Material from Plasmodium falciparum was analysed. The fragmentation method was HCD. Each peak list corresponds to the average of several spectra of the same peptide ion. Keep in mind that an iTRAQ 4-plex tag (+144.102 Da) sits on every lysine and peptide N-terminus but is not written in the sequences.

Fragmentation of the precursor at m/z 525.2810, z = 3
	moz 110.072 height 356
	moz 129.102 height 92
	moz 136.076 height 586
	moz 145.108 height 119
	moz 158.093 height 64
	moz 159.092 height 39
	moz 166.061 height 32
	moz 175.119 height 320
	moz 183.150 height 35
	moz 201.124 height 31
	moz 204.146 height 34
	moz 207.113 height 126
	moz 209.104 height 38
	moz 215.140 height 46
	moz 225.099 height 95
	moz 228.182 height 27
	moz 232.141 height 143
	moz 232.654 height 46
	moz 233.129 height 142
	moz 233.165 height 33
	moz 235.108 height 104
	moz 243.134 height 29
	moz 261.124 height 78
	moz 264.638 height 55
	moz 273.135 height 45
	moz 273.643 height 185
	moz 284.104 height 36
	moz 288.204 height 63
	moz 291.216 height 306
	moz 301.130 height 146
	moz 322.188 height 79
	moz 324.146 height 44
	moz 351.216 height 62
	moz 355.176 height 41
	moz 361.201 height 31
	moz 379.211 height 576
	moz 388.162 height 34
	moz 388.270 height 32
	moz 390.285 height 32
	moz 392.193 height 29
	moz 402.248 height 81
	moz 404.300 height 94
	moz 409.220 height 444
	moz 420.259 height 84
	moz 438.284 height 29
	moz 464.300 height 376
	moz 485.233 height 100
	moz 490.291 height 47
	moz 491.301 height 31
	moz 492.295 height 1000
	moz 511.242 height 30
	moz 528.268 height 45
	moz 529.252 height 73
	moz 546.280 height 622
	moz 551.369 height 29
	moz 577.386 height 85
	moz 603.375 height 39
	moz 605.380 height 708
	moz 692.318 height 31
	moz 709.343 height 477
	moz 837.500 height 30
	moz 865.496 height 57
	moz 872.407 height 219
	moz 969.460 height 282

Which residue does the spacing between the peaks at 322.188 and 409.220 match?
Observed 87.032, residue mass 87.032, matched to serine (S).

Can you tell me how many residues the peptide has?
It has 11 residues.

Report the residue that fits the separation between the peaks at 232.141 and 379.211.
It works out to 147.070, which fits phenylalanine (F) (residue mass 147.068).

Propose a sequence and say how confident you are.
  SFILPYYHSFR (prob. 0.99)

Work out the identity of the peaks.
imm. H (110.072) | imm. Y (136.076) | intact tag (145.108) | y1-NH3 (158.093) | y1 (175.119) | a1 (204.146) | int. SF-CO (207.113) | int. HS (225.099) | b1 (232.141) | int. PY-CO (233.129) | int. SF (235.108) | int. PY (261.124) | y4-H2O^2 (264.638) | int. YH-CO (273.135) | y4^2 (273.643) | int. YH (301.130) | y2 (322.188) | a2 (351.216) | y5^2 (355.176) | b2-H2O (361.201) | b2 (379.211) | int. YHS (388.162) | y3-NH3 (392.193) | y3 (409.220) | a3 (464.300) | y7^2 (485.233) | b3 (492.295) | y4-H2O (528.268) | y4-NH3 (529.252) | y4 (546.280) | a4 (577.386) | b4 (605.380) | y5-NH3 (692.318) | y5 (709.343) | a6 (837.500) | b6 (865.496) | y6 (872.407) | y7 (969.460)

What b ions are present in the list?
b1, b2, b3, b4 and b6.

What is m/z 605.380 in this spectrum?
m/z 605.380 represents b4, namely the first 4 residues (SFIL), charge 1+.

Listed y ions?
y1, y2, y3, y4, y5, y6 and y7.